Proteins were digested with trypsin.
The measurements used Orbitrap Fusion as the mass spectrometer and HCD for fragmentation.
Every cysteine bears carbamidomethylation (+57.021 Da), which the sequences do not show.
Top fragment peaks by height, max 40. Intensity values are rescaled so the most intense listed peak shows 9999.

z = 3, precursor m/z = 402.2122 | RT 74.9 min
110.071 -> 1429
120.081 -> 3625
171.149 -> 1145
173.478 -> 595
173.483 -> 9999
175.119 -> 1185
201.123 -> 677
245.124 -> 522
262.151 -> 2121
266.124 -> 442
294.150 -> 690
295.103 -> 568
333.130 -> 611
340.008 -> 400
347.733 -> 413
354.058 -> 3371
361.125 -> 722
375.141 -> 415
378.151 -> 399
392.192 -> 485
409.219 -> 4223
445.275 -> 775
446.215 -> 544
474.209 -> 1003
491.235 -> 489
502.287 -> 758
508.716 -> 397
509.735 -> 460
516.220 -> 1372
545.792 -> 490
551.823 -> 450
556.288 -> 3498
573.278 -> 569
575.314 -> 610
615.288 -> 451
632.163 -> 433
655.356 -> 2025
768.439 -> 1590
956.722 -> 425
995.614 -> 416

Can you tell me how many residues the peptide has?
Peptide length = 11 residues.

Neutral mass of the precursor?
Subtract 1.00728 from the m/z and multiply the result by 3: 1203.615 Da.

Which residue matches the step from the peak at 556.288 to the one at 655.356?
The interval measures 99.068 and matches valine (V), residue mass 99.068.

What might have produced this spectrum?
NGGAHLVFFSR
Match probability: 0.99

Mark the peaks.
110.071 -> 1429 [Imm-H]
120.081 -> 3625 [Imm-F]
171.149 -> 1145 [?]
173.478 -> 595 [?]
173.483 -> 9999 [?]
175.119 -> 1185 [y1]
201.123 -> 677 [?]
245.124 -> 522 [y2-NH3]
262.151 -> 2121 [y2]
266.124 -> 442 [int(GAH)]
294.150 -> 690 [?]
295.103 -> 568 [?]
333.130 -> 611 [?]
340.008 -> 400 [?]
347.733 -> 413 [?]
354.058 -> 3371 [?]
361.125 -> 722 [?]
375.141 -> 415 [?]
378.151 -> 399 [?]
392.192 -> 485 [y3-NH3]
409.219 -> 4223 [y3]
445.275 -> 775 [?]
446.215 -> 544 [?]
474.209 -> 1003 [?]
491.235 -> 489 [?]
502.287 -> 758 [?]
508.716 -> 397 [?]
509.735 -> 460 [?]
516.220 -> 1372 [?]
545.792 -> 490 [y10++]
551.823 -> 450 [?]
556.288 -> 3498 [y4]
573.278 -> 569 [?]
575.314 -> 610 [?]
615.288 -> 451 [?]
632.163 -> 433 [?]
655.356 -> 2025 [y5]
768.439 -> 1590 [y6]
956.722 -> 425 [?]
995.614 -> 416 [?]

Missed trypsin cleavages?
None.

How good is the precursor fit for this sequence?
Calculated m/z 402.2122 implies an error of -0.1 ppm.

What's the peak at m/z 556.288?
m/z: 556.288 | Ion: y4 | Description: the last 4 residues (FFSR), charge 1+